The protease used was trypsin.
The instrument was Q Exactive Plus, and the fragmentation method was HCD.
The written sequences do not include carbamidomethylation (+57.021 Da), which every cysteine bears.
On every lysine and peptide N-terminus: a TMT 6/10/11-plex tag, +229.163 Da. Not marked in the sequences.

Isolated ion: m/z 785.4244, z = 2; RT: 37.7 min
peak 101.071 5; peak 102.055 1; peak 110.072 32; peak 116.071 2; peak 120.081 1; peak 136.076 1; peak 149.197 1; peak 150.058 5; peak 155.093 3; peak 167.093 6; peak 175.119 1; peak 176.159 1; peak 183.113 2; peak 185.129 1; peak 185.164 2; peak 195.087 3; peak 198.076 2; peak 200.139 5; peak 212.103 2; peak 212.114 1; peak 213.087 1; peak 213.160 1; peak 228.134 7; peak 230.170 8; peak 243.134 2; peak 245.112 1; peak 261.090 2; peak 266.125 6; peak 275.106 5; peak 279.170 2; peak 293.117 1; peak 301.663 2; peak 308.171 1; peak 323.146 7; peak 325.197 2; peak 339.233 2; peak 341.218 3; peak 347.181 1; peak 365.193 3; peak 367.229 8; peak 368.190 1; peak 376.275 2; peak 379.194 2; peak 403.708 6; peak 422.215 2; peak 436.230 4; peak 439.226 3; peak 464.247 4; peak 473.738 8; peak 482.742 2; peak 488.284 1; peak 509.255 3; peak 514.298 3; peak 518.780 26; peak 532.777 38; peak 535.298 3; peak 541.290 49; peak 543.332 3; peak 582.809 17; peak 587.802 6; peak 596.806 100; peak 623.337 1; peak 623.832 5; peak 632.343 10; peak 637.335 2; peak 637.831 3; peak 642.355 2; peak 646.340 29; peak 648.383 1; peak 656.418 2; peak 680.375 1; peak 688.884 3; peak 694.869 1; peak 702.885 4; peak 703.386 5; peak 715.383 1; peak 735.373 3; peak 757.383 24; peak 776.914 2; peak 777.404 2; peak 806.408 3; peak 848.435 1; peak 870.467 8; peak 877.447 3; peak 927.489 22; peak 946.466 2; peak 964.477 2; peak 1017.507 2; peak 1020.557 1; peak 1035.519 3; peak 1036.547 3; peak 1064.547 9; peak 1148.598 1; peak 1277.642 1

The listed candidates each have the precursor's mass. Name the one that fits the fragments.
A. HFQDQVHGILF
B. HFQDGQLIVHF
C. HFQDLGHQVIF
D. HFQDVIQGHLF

C, HFQDLGHQVIF. Tally of matched b and y ions: 7 for A, 5 for B, 13 for C and 7 for D.

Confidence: 99%
Matched peaks: 596.806 -> b8++; 532.777 -> b7++; 110.072 -> immonium H; 646.340 -> b9++; 757.383 -> b4; 927.489 -> b6; 1064.547 -> b7; 870.467 -> b5; 230.170 -> whole tag; 367.229 -> b1; 228.134 -> QV internal; 323.146 -> GHQ internal; 587.802 -> b8-H2O++; 266.125 -> HQ internal; 167.093 -> GH-CO internal; 703.386 -> b10++ 13C; 200.139 -> QV-CO internal; 101.071 -> immonium Q; 436.230 -> LGHQ internal; 702.885 -> b10++; 464.247 -> b6++; 1036.547 -> a7; 195.087 -> GH internal; 514.298 -> b2; 365.193 -> HQV internal; 637.831 -> b9-NH3++; 341.218 -> QVI internal; 776.914 -> precursor-NH3++; 279.170 -> y2; 642.355 -> b3; 637.335 -> b9-H2O++; 185.164 -> VI-CO internal; 339.233 -> a1; 422.215 -> GHQV internal; 488.284 -> y4-H2O; 213.160 -> VI internal; 120.081 -> immonium F; 308.171 -> LGH internal